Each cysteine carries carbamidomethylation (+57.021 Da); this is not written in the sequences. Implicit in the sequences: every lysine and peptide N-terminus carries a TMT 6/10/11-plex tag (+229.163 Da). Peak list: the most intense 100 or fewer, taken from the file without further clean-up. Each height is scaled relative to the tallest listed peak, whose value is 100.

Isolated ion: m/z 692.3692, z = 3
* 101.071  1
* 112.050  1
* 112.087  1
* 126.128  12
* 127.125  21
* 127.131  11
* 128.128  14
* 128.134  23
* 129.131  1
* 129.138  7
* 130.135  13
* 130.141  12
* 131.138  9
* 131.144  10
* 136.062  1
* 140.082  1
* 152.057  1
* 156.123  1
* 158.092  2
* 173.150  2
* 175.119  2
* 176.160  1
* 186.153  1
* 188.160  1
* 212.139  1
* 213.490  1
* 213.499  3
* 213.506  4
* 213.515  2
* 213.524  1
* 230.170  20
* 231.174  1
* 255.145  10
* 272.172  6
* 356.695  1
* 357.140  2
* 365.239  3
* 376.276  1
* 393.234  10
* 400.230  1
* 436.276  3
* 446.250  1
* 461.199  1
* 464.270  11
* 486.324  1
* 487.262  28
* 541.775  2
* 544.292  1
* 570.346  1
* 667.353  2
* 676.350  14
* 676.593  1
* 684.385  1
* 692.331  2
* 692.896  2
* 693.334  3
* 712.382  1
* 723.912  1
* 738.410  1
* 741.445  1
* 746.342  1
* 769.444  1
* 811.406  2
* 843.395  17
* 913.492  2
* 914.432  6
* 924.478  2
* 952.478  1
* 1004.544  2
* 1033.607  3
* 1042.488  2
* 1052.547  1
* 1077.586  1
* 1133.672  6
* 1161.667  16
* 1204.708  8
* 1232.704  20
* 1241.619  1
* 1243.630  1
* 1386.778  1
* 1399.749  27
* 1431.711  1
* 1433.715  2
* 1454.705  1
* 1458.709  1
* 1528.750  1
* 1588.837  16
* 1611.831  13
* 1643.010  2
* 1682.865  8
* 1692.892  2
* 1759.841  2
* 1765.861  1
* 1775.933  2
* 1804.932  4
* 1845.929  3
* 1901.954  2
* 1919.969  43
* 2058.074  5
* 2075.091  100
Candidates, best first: {"YAPDKQAPGSDSQPR": 0.99}
Mods: only the fixed ones | Intensity explained: 80% | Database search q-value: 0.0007 | Protein's organism: Homo sapiens
Annotation: Q immonium = 101.071, R-NH3 immonium = 112.087, tag reporter = 126.128, tag reporter = 127.125, tag reporter = 127.131, tag reporter = 128.128, tag reporter = 128.134, tag reporter = 129.131, tag reporter = 129.138, tag reporter = 130.135, tag reporter = 130.141, tag reporter = 131.138, tag reporter = 131.144, y1-NH3+ = 158.092, y1+ = 175.119, intact tag = 230.170, intact tag isotope = 231.174, y2-NH3+ = 255.145, y2+ = 272.172, int. PGSD = 357.140, a1+ = 365.239, b1+ = 393.234, y3+ = 400.230, a2+ = 436.276, b2+ = 464.270, int. KQ = 486.324, y4+ = 487.262, int. PDK = 570.346, b4+ = 676.350, y7+ = 746.342, int. PDKQA = 769.444, y8+ = 843.395, y9+ = 914.432, b5+ = 1033.607, y10+ = 1042.488, a6+ = 1133.672, b6+ = 1161.667, a7+ = 1204.708, b7+ = 1232.704, b9+ = 1386.778, y11+ = 1399.749, b11+ = 1588.837, y13+ = 1611.831, y14+ = 1682.865, precursor+ = 2075.091

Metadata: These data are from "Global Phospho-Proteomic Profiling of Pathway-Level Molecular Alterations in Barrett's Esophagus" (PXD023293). Sample source (organism): Homo sapiens. Proteolytic enzyme: trypsin. The instrument was Q Exactive HF-X. These are deconvoluted peaks, so an ion of higher charge, the precursor included, can appear at its 1+ m/z.